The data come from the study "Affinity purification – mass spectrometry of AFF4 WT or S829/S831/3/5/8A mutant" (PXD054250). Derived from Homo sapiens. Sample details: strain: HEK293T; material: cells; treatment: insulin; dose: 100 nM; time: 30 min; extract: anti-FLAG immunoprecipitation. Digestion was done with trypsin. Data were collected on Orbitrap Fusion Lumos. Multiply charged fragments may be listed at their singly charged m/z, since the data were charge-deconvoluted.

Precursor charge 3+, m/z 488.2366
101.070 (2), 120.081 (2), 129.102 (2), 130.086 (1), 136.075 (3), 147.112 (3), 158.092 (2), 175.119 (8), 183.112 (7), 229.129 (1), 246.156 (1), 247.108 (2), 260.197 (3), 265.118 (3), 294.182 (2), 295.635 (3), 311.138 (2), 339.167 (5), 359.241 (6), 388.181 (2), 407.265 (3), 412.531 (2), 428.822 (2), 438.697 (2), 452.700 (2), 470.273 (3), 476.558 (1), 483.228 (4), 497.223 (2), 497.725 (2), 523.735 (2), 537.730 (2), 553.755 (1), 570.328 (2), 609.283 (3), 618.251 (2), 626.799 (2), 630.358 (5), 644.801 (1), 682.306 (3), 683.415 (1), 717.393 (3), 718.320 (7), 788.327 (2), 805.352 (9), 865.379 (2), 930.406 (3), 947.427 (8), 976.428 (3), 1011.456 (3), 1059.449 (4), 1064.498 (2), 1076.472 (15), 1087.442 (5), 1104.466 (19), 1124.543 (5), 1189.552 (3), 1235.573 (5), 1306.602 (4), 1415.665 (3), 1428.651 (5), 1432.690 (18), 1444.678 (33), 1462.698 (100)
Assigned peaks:
  175.119 y1
  246.156 y2
  359.241 y3
  1306.602 y12
  452.700 b8^2
  1104.466 b10
  609.283 b11^2
  644.801 b12^2
  158.092 y1-NH3
  229.129 y2-NH3
  1087.442 b10-NH3
  1076.472 a10
  1462.698 prec
  101.070 immonium Q
Candidates:
#1 RNTAM[Oxidation]DAQEALAR (fairly confident, 90%)
Mods: oxidation on M5; Calculated monoisotopic mass: 1461.6994 Da; Mass error: -7.8 ppm; Matched intensity: 46%; Cleavages seen: 5 of 12; Source protein: Arginine/serine-rich coiled-coil protein 2 (RSRC2, Q7L4I2); Position in protein: 229-241; Protein's organism: Homo sapiens; Measured neutral mass: 1461.688 Da; Residues the ladder does not order: N2-Q8, E9-A10